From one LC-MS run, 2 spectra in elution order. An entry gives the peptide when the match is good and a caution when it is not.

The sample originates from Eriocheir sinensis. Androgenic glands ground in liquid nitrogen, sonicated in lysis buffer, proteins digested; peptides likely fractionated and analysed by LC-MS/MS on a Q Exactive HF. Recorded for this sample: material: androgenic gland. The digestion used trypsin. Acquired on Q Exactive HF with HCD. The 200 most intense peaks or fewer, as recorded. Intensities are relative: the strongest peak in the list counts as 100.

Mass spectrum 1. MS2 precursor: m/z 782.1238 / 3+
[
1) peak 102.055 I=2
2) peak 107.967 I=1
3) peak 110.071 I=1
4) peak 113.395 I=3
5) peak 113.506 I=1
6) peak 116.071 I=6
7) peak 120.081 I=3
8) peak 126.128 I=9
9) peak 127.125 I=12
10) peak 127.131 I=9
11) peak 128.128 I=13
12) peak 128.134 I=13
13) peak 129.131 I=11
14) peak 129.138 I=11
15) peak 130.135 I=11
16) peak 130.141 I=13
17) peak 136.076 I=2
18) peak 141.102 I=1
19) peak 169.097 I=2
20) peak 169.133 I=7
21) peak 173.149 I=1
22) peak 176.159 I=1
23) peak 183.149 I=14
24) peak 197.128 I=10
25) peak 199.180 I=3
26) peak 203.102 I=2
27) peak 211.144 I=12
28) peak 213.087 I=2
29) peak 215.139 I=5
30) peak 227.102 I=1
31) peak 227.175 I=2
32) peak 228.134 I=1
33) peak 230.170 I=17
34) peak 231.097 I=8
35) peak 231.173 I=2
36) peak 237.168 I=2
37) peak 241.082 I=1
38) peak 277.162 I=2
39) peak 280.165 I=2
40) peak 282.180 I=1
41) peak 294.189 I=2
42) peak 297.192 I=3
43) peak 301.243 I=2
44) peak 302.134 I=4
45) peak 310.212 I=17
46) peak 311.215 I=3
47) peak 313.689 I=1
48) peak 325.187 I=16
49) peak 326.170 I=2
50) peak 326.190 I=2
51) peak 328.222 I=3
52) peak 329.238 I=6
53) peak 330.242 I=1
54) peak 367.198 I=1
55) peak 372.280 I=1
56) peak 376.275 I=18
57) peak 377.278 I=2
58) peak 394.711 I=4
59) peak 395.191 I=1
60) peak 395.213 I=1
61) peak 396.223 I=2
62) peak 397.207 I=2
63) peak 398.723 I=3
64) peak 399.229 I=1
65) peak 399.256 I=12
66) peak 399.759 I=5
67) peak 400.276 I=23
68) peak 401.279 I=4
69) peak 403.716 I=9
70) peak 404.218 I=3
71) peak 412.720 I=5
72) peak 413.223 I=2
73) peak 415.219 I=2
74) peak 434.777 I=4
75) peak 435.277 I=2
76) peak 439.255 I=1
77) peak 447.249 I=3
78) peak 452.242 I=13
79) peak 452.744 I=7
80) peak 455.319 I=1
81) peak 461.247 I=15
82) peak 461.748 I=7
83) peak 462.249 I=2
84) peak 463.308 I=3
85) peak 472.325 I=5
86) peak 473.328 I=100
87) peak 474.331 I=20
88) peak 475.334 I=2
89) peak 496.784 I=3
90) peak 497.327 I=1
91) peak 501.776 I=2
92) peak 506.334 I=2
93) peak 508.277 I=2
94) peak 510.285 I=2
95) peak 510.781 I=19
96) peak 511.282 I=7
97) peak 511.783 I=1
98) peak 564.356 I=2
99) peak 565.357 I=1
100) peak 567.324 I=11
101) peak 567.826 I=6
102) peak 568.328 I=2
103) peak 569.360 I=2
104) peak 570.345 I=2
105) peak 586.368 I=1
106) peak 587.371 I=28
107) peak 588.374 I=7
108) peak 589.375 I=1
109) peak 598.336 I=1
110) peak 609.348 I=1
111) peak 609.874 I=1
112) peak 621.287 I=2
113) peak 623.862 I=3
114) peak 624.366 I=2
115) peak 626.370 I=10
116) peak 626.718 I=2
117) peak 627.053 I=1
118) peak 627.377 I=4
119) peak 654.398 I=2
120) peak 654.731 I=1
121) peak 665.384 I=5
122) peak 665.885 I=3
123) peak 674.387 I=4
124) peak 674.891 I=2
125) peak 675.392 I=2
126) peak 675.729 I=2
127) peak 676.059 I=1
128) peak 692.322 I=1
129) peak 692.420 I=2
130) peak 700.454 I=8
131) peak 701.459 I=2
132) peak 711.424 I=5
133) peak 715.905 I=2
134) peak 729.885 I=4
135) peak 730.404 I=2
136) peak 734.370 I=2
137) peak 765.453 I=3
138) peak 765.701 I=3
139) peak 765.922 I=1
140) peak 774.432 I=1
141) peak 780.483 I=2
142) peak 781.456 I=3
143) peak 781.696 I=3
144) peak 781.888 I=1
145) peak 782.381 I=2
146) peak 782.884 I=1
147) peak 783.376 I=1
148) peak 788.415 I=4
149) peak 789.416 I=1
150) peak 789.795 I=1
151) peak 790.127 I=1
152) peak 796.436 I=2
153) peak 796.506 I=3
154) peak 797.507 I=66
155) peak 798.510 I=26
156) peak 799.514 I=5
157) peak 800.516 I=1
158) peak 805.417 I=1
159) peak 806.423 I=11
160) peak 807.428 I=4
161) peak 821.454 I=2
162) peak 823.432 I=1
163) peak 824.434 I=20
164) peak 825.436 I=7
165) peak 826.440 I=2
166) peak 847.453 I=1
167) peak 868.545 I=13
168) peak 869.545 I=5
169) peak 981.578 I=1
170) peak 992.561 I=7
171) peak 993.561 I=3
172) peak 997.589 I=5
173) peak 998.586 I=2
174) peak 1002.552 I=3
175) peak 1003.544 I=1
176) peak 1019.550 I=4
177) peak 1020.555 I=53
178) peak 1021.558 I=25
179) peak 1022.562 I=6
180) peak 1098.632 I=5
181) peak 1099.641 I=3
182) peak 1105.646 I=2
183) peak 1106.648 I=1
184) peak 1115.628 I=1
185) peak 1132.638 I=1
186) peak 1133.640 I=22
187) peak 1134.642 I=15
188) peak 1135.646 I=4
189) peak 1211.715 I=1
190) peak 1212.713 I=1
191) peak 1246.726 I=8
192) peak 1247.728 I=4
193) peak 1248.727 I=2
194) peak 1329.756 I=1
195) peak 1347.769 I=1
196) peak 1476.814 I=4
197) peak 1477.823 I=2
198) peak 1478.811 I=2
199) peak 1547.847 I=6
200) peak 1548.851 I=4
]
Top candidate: [+229.1629]-VAPEE[-18.0106]SPVLLTEAPLNPK[+229.1629]
Confidence: 70%
Competing matches: [+229.1629]-VAPEES[-18.0106]PVLLTEAPLNPK[+229.1629] (prob. 15%)
The peaks do not settle the modification site.
Protein match: Skeletal muscle actin 1 (ActSK1, A0A0B5J9E4)
Ion assignments, assuming the first: 102.06 (imm(E)), 126.13 (tag reporter), 127.13 (tag reporter), 127.13 (tag reporter), 128.13 (tag reporter), 128.13 (tag reporter), 129.13 (tag reporter), 129.14 (tag reporter), 130.14 (tag reporter), 130.14 (tag reporter), 141.10 (int. AP-CO), 169.10 (int. AP), 169.13 (int. PV-CO), 183.15 (int. PL-CO), 197.13 (int. PV), 199.18 (int. LL-CO), 203.10 (int. TE-CO), 211.14 (int. PL), 213.09 (int. EE[-18.0106]-CO), 215.14 (int. LT), 227.10 (int. PE), 227.18 (int. LL), 228.13 (int. LN), 230.17 (intact tag), 231.10 (int. TE), 231.17 (intact tag isotope), 237.17 (y2++), 241.08 (int. EE[-18.0106]), 282.18 (int. APL), 294.19 (y3++), 301.24 (a1), 302.13 (int. TEA), 310.21 (int. PVL), 311.22 (int. PVL isotope), 325.19 (int. PLN), 326.19 (int. PLN isotope), 328.22 (int. LLT), 329.24 (b1), 330.24 (b1 isotope), 372.28 (a2), 376.28 (y1), 377.28 (y1 isotope), 395.19 (int. E[-18.0106]SPV), 396.22 (int. APLN), 399.26 (y5++), 399.76 (y5++ isotope), 400.28 (b2), 401.28 (b2 isotope), 415.22 (int. LTEA), 434.78 (y6++), 435.28 (y6++ isotope), 455.32 (y2-H2O), 473.33 (y2), 474.33 (y2 isotope), 475.33 (y2 2nd isotope), 497.33 (b3), 569.36 (y3-H2O), 570.35 (y3-NH3), 587.37 (y3), 588.37 (y3 isotope), 589.38 (y3 2nd isotope), 621.29 (int. PEE[-18.0106]SPV), 626.37 (b4), 627.38 (b4 isotope), 654.40 (y10-NH3++), 700.45 (y4), 701.46 (y4 isotope), 780.48 (y5-NH3), 796.44 (a6), 797.51 (y5), 798.51 (y5 isotope), 799.51 (y5 2nd isotope), 800.52 (y5 3rd isotope), 806.42 (b6-H2O), 807.43 (b6-H2O isotope), 824.43 (b6), 825.44 (b6 isotope), 826.44 (b6 2nd isotope), 868.55 (y6), 869.55 (y6 isotope), 992.56 (a8), 993.56 (a8 isotope), 997.59 (y7), 998.59 (y7 isotope), 1002.55 (b8-H2O), 1020.56 (b8), 1021.56 (b8 isotope), 1022.56 (b8 2nd isotope), 1098.63 (y8), 1099.64 (y8 isotope), 1105.65 (a9), 1106.65 (a9 isotope), 1115.63 (b9-H2O), 1133.64 (b9), 1134.64 (b9 isotope), 1135.65 (b9 2nd isotope), 1211.72 (y9), 1212.71 (y9 isotope), 1246.73 (b10), 1247.73 (b10 isotope), 1248.73 (b10 2nd isotope), 1329.76 (b11-H2O), 1347.77 (b11), 1476.81 (b12), 1477.82 (b12 isotope), 1547.85 (b13), 1548.85 (b13 isotope)

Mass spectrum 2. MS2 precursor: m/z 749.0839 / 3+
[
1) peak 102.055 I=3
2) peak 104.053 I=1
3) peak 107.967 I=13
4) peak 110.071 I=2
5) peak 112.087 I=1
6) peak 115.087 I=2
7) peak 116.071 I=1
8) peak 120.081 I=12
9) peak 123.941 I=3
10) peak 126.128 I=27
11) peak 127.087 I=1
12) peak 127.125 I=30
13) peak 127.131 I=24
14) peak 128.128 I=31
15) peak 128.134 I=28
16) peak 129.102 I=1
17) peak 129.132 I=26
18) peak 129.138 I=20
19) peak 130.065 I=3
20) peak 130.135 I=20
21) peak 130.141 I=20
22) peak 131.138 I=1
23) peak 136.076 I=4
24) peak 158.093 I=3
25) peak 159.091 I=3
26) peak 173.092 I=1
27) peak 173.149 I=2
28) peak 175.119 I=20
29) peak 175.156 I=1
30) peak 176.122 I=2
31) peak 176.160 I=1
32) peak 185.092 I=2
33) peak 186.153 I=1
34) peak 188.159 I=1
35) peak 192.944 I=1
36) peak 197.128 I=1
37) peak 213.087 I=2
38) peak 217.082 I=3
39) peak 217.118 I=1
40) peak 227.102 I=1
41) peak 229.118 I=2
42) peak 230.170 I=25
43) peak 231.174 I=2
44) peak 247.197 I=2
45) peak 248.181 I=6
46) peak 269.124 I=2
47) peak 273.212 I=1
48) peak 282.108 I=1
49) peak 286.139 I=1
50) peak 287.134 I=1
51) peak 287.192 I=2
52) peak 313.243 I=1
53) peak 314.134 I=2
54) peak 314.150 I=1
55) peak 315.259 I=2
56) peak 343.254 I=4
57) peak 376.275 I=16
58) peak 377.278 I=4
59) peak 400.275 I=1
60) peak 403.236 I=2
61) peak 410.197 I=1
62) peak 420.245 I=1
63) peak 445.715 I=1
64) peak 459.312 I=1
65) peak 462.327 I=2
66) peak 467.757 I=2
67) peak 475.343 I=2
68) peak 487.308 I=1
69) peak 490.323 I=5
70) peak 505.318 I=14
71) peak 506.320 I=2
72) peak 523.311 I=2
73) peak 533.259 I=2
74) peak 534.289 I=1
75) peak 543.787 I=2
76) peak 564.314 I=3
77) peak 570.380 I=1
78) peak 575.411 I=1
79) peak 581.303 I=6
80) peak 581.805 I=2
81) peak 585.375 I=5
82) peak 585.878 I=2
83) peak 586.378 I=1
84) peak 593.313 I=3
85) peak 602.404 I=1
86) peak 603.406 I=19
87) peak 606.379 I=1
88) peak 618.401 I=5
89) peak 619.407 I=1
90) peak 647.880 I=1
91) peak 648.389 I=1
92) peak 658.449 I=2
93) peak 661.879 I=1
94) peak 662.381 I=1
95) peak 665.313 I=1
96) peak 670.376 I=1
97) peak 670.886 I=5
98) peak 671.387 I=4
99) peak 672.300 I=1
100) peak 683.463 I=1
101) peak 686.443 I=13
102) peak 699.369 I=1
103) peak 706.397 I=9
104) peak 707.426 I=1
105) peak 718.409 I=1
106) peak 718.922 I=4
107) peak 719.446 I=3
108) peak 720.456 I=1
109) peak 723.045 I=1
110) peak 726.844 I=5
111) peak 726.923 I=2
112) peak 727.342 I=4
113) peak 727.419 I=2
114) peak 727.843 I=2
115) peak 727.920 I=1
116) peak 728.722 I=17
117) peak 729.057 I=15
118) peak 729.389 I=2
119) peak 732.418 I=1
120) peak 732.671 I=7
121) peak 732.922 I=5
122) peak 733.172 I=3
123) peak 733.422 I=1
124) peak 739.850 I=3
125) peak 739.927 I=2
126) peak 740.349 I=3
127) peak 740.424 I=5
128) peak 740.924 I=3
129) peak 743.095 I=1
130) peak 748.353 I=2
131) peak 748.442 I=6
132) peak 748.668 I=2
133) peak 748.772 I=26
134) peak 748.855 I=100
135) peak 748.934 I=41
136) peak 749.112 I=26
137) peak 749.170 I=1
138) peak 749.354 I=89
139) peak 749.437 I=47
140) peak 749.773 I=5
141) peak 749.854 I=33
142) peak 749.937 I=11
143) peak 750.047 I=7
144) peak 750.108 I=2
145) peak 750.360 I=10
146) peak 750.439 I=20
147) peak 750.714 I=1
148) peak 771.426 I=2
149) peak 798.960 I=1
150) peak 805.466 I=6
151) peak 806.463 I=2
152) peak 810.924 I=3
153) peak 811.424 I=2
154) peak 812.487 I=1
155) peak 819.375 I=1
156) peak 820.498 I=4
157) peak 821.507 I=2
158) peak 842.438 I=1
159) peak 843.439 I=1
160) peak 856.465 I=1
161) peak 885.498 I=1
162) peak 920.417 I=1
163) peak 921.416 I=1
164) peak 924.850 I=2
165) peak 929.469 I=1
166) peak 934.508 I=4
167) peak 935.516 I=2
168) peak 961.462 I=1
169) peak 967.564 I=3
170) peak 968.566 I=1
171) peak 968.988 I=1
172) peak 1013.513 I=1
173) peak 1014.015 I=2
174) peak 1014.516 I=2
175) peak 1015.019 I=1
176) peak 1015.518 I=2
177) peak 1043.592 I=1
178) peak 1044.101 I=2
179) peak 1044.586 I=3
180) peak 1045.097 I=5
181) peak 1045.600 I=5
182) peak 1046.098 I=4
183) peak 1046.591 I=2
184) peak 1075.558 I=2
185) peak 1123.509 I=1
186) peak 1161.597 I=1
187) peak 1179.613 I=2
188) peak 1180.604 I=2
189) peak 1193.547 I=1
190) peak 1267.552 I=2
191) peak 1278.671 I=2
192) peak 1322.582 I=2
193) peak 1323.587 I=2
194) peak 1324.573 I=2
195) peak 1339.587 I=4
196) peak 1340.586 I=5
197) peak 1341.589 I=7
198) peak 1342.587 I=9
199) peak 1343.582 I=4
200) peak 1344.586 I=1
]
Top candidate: [+229.1629]-AEYIVESTGVFTTIEK[+229.1629]
Confidence: 99%
Elemental formula: C97[13C]8H167N19[15N]2O32; Intensity explained: 31%; Protein match: Glyceraldehyde-3-phosphate dehydrogenase (D7RF64); Peptide ends: one end was not made by the enzyme
Ion assignments: 102.06 (imm(E)), 120.08 (imm(F)), 126.13 (tag reporter), 127.13 (tag reporter), 127.13 (tag reporter), 128.13 (tag reporter), 128.13 (tag reporter), 129.13 (tag reporter), 129.14 (tag reporter), 130.14 (tag reporter), 130.14 (tag reporter), 131.14 (tag reporter), 136.08 (imm(Y)), 230.17 (intact tag), 231.17 (intact tag isotope), 273.21 (a1), 376.28 (y1), 377.28 (y1 isotope), 487.31 (y2-H2O), 505.32 (y2), 506.32 (y2 isotope), 593.31 (b3), 618.40 (y3), 619.41 (y3 isotope), 706.40 (b4), 719.45 (y4), 720.46 (y4 isotope), 805.47 (b5), 806.46 (b5 isotope), 820.50 (y5), 821.51 (y5 isotope), 934.51 (b6), 935.52 (b6 isotope), 967.56 (y6), 968.57 (y6 isotope), 1161.60 (b9-H2O), 1179.61 (b9), 1278.67 (b10)